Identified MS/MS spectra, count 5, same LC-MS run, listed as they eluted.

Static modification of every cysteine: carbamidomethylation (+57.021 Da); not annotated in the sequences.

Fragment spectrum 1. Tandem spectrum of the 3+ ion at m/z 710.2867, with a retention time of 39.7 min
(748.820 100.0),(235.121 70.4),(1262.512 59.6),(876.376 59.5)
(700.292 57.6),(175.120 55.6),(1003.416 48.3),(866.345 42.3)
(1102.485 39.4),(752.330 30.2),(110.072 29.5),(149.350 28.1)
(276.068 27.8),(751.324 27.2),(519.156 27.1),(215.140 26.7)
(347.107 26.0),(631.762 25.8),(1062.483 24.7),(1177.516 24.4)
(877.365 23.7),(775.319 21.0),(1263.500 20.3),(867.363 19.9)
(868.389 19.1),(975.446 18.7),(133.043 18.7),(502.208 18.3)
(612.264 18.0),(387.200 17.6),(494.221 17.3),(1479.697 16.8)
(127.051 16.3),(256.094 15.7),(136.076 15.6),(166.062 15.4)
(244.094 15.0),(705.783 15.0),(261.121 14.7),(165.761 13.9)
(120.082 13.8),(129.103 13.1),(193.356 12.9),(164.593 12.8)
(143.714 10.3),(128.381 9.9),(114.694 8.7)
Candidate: GDACDIPHCVHDCGFPDR picked at isotope +1 (firm)
Formula: C86H126N28O30S3
Ions assigned: 110.07 immonium H | 120.08 immonium F | 133.04 immonium C(cam) | 175.12 y1 | 235.12 internal-PH | 244.09 b3 | 276.07 internal-CD | 387.20 y3 | 494.22 internal-PHCV | 502.21 y8^2+ | 519.16 b5 | 631.76 b11^2+ | 700.29 y11^2+ | 748.82 y12^2+ | 751.32 y6 | 752.33 y6 isotope | 866.35 b8 | 1003.42 y8 | 1102.49 y9 | 1262.51 b11

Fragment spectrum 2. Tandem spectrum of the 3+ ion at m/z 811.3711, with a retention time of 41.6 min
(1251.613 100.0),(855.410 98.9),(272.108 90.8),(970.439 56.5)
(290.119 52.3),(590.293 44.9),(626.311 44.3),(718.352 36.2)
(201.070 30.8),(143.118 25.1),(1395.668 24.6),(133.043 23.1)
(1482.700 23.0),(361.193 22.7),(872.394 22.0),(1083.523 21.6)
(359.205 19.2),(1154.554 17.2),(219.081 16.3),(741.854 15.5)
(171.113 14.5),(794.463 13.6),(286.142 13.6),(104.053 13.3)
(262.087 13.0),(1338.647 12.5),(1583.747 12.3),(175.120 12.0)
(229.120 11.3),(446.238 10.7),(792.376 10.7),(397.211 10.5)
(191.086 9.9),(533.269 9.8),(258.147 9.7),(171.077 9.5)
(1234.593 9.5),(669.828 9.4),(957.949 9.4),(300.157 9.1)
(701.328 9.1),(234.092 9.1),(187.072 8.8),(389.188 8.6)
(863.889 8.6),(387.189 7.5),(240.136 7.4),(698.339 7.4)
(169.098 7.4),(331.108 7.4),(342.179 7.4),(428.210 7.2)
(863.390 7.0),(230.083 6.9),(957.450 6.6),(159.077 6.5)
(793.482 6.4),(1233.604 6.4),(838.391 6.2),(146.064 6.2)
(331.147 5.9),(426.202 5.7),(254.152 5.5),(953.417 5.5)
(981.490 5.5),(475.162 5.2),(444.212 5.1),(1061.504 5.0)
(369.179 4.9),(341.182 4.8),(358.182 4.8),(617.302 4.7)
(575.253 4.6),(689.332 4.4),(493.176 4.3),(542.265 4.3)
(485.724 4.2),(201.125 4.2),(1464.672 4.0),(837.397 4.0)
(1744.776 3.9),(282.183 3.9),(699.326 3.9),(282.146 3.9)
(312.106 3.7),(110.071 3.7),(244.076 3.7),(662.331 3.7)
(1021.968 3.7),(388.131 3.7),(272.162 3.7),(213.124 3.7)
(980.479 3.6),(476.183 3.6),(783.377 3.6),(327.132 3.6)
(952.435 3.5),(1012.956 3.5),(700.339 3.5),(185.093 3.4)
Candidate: MSAVEGICTSGSPAIDHQGSSPSR picked at isotope +1 (firm)
Formula: C97H159N31O38S2
Ions assigned: 104.05 immonium M | 110.07 immonium H | 133.04 immonium C(cam) | 143.12 internal-AV-CO | 159.08 internal-SA | 169.10 internal-PA | 171.11 internal-AV | 175.12 y1 | 185.09 internal-SP | 187.07 internal-EG | 191.09 a2 | 201.07 b2-H2O | 201.13 internal-VE-CO | 219.08 b2 | 229.12 internal-VE | 234.09 internal-CT-CO | 240.14 internal-SAV-H2O | 244.08 internal-CT-H2O | 258.15 internal-SAV | 262.09 internal-CT | 272.11 b3-H2O | 282.15 internal-AVE-H2O | 282.18 internal-PAI | 286.14 internal-VEG | 290.12 b3 | 300.16 internal-AVE | 331.15 internal-GIC | 342.18 y3-NH3 | 359.21 y3 | 361.19 a4 | 387.19 internal-SAVE | 389.19 b4 | 397.21 internal-PAID | 428.21 y8^2+ | 446.24 y4 | 485.72 y9^2+ | 533.27 y5 | 542.27 y10^2+ | 575.25 b6 | 590.29 y6 | 617.30 y12-H2O^2+ | 626.31 y12^2+ | 662.33 internal-PAIDHQ | 669.83 y13^2+ | 689.33 y14-H2O^2+ | 698.34 y14^2+ | 700.34 y7-H2O | 701.33 y7-NH3 | 718.35 y7 | 741.85 y15^2+ | 783.38 y16-H2O^2+ | 792.38 y16^2+ | 837.40 y8-H2O | 838.39 y8-NH3 | 855.41 y8 | 863.39 y17-H2O^2+ | 863.89 y17-NH3^2+ | 872.39 y17^2+ | 952.44 y9-H2O | 953.42 y9-NH3 | 957.45 y19^2+ | 957.95 y19^2+ isotope | 970.44 y9 | 1012.96 y20-H2O^2+ | 1021.97 y20^2+ | 1083.52 y10 | 1154.55 y11 | 1233.60 y12-H2O | 1234.59 y12-NH3 | 1251.61 y12 | 1338.65 y13 | 1395.67 y14 | 1482.70 y15 | 1583.75 y16

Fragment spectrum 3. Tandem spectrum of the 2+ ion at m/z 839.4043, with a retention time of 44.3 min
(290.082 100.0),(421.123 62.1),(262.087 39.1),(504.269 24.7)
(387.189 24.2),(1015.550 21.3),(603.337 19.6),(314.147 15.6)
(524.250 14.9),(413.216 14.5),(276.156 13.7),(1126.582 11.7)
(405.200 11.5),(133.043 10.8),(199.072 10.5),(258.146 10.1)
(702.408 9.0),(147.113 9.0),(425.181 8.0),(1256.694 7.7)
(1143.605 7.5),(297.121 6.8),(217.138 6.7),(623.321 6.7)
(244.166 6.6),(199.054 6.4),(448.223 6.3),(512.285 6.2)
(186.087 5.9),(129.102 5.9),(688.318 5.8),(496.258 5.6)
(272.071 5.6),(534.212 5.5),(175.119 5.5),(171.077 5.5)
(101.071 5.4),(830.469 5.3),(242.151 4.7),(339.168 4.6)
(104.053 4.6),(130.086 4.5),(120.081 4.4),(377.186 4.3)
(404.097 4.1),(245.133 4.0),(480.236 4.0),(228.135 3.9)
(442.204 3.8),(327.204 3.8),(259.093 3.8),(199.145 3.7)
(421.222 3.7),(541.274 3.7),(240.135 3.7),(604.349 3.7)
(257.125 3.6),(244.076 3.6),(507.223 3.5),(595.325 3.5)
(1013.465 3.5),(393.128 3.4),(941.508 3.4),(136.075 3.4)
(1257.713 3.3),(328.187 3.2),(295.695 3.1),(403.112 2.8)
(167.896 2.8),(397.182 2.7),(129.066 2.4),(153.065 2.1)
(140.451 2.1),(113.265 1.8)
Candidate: CEMLQGQQVVVEEK picked at isotope +1 (firm)
Formula: C69H117N19O25S2
Ions assigned: 101.07 immonium Q | 104.05 immonium M | 129.10 y1-H2O | 130.09 y1-NH3 | 133.04 a1 | 147.11 y1 | 186.09 internal-QG | 199.15 internal-VV | 217.14 internal-ML-CO | 228.14 internal-QV | 242.15 internal-LQ | 245.13 internal-ML | 257.13 internal-QQ | 258.15 y2-H2O | 259.09 internal-EE | 262.09 a2 | 272.07 b2-H2O | 276.16 y2 | 290.08 b2 | 314.15 internal-QGQ | 327.20 internal-QVV | 328.19 internal-VVE | 387.19 y3-H2O | 393.13 a3 | 403.11 b3-H2O | 405.20 y3 | 413.22 internal-GQQV | 421.12 b3 | 442.20 internal-QGQQ | 504.27 y4 | 534.21 b4 | 603.34 y5 | 702.41 y6 | 830.47 y7 | 941.51 y8-NH3 | 1015.55 y9 | 1126.58 y10-NH3 | 1143.61 y10 | 1256.69 y11

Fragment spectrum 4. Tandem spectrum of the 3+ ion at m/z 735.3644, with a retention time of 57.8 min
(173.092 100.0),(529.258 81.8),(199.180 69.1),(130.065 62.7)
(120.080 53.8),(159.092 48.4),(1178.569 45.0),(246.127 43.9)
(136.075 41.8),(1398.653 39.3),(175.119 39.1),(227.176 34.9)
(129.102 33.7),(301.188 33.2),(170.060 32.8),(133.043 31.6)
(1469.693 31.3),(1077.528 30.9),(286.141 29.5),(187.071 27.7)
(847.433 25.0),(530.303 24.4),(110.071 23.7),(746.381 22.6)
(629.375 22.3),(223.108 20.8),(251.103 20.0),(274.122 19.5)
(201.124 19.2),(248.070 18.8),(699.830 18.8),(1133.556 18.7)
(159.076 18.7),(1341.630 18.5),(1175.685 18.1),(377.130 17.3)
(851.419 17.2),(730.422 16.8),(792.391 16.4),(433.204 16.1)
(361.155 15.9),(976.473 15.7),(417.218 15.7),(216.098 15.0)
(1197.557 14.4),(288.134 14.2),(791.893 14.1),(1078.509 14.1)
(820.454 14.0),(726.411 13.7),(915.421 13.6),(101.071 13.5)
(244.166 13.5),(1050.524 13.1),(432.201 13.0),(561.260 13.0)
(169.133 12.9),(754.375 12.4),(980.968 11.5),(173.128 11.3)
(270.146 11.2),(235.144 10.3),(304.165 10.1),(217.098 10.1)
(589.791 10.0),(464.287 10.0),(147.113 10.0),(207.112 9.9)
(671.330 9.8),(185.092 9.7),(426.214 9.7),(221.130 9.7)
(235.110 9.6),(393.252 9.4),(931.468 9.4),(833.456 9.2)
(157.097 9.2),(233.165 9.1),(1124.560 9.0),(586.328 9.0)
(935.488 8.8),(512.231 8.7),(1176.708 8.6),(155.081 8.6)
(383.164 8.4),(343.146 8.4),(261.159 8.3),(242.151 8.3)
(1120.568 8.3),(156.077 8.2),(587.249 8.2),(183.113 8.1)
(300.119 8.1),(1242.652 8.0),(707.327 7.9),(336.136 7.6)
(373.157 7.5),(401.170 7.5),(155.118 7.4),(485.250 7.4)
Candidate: LLFSCLAGYTTETGKQEER picked at isotope +1 (firm)
Formula: C95H151N25O33S
Ions assigned: 101.07 immonium Q | 120.08 immonium F | 133.04 immonium C(cam) | 136.08 immonium Y | 175.12 y1 | 199.18 a2 | 227.18 b2 | 242.15 internal-LAG | 304.17 y2 | 343.15 internal-SCL-H2O | 361.16 internal-SCL | 433.20 y3 | 561.26 y4 | 589.79 y10^2+ | 671.33 y11^2+ | 699.83 y12^2+ | 746.38 y6 | 791.89 y14^2+ | 792.39 y14^2+ isotope | 847.43 y7 | 915.42 y16^2+ | 976.47 y8 | 1077.53 y9 | 1178.57 y10 | 1341.63 y11 | 1398.65 y12 | 1469.69 y13

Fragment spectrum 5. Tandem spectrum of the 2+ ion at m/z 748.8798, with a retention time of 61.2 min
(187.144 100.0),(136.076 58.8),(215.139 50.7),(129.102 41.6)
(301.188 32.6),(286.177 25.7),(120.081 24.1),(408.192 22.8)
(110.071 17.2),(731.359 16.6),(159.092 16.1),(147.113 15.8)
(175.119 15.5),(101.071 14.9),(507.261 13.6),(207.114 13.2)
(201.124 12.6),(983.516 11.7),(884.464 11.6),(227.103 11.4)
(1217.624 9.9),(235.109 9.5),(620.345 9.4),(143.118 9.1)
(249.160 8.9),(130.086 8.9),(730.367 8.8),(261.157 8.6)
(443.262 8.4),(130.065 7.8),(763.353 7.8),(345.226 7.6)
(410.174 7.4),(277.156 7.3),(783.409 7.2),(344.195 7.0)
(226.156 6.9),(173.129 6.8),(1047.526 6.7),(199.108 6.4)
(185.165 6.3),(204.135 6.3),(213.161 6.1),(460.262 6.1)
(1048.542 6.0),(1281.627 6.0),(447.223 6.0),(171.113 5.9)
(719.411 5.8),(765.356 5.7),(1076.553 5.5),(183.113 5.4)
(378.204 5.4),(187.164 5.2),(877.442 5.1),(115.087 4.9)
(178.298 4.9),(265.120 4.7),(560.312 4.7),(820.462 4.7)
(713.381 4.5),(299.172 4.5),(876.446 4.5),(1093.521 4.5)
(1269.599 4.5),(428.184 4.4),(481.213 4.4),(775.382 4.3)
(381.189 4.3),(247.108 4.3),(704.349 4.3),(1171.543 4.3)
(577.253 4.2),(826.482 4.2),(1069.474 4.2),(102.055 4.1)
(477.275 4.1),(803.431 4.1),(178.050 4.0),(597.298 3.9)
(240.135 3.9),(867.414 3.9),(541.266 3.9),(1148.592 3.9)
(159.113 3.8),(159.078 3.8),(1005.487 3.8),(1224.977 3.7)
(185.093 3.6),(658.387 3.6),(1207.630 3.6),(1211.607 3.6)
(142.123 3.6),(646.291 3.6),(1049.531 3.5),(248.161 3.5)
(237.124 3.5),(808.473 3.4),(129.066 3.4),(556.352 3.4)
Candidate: TIAYYTYLVM[+15.9949]NK picked at isotope +1 (firm)
Formula: C70H106N14O20S
Ions assigned: 129.10 y1-H2O | 130.09 y1-NH3 | 136.08 immonium Y | 147.11 y1 | 187.14 a2 | 215.14 b2 | 261.16 y2 | 286.18 b3 | 344.20 y3-CH4SO | 378.20 internal-TYL | 408.19 y3 | 410.17 internal-YYT-H2O | 428.18 internal-YYT | 443.26 y4-CH4SO | 477.28 internal-TYLV | 507.26 y4 | 541.27 internal-YTYL | 620.35 y5 | 719.41 y6-CH4SO | 783.41 y6 | 820.46 y7-CH4SO | 884.46 y7 | 983.52 y8-CH4SO | 1047.53 y8 | 1217.62 y10-CH4SO | 1281.63 y10

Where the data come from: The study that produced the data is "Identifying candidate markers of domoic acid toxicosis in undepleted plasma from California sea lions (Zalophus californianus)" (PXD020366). Sample origin: Zalophus californianus. Proteins were digested with trypsin. MS instrument: Orbitrap Fusion Lumos.